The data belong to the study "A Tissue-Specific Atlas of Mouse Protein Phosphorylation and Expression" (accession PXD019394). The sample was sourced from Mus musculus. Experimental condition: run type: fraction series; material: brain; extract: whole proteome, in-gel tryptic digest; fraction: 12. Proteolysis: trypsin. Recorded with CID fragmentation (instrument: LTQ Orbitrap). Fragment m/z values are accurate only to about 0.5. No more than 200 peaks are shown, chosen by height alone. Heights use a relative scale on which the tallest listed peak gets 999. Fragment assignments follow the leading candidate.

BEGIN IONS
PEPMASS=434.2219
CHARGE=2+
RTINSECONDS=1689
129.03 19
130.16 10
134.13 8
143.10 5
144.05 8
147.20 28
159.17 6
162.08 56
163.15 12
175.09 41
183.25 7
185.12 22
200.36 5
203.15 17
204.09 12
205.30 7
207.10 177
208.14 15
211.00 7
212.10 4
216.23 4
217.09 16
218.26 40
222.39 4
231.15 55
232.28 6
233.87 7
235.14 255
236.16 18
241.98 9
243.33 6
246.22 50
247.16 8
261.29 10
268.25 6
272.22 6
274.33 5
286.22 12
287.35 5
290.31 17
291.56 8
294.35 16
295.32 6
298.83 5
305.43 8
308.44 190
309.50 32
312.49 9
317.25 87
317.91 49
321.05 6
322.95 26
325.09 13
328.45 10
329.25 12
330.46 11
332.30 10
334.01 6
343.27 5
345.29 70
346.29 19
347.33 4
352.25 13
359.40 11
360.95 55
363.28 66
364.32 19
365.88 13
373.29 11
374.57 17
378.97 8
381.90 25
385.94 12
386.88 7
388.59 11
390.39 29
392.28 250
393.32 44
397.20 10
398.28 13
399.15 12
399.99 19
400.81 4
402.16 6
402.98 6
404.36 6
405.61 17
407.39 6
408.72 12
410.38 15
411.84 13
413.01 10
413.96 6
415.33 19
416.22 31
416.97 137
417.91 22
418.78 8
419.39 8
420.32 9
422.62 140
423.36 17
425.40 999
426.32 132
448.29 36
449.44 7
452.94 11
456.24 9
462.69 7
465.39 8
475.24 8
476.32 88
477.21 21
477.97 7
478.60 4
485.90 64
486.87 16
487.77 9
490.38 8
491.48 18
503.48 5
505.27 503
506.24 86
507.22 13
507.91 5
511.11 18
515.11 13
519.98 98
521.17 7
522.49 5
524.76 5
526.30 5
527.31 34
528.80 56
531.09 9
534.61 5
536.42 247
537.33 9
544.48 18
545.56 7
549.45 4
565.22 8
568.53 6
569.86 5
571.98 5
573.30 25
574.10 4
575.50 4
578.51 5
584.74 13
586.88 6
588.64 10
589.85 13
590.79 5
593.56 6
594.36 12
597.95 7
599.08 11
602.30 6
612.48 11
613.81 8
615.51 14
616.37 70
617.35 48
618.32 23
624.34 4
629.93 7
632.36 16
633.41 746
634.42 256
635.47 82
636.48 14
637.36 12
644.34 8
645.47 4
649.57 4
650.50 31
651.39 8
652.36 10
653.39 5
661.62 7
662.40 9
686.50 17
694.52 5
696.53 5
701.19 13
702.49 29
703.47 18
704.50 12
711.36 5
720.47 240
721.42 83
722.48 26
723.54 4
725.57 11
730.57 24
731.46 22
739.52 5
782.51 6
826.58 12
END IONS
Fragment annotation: 147.20 y1+, 218.26 y2+, 392.28 y3+, 505.27 y4+, 633.41 y5+, 317.25 y5++, 720.47 y6+, 235.14 b2+, 363.28 b3+, 476.32 b4+, 650.50 b5+, 721.42 b6+, 616.37 y5-NH3+, 702.49 y6-H2O+, 345.29 b3-H2O+, 207.10 a2+, 448.29 a4+, 425.40 prec-H2O++, 364.32 b3+ isotope, 393.32 y3+ isotope, 477.21 b4+ isotope, 506.24 y4+ isotope, 634.42 y5+ isotope, 651.39 b5+ isotope, 722.48 b6+ isotope
Interpretation: FSQIC(pam)AK - highly likely
Modified residues: propionamide on C5; Elemental formula: C38H62N10O11S; Monoisotopic mass: 866.4320 Da; Mass error: -3.2 ppm; Backbone bonds with an ion: 6 of 6; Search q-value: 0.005; Organism: Mus musculus; Precursor neutral mass: 866.429 Da; Stretches of unproven order: none